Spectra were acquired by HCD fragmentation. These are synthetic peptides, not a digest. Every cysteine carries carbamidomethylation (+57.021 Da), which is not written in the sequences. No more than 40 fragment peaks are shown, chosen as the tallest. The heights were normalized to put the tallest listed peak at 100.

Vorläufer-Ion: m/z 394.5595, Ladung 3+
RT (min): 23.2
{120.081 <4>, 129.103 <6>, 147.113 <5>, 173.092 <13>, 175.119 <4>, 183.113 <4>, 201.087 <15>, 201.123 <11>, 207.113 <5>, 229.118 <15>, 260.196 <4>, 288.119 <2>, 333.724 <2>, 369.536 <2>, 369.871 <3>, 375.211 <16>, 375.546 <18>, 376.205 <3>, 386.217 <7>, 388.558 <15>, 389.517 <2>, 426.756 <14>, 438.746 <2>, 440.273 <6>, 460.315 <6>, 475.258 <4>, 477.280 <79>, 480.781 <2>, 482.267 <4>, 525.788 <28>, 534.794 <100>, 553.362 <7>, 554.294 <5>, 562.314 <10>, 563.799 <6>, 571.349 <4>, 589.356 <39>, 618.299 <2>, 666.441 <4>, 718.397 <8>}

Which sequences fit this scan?
1) IDTGEILHKR [0.99]

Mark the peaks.
m/z 534.794: y9(2+)
m/z 477.280: y8(2+)
m/z 525.788: y9-H2O(2+)
m/z 229.118: b2
m/z 388.558: precursor-H2O(3+)
m/z 426.756: y7(2+)
m/z 201.123: a2
m/z 553.362: y4
m/z 440.273: y3
m/z 666.441: y5
m/z 175.119: y1
m/z 333.724: y5(2+)
m/z 288.119: internal TGE

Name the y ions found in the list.
y1, y3, y4, y5, y7, y8 and y9.

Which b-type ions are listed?
b2.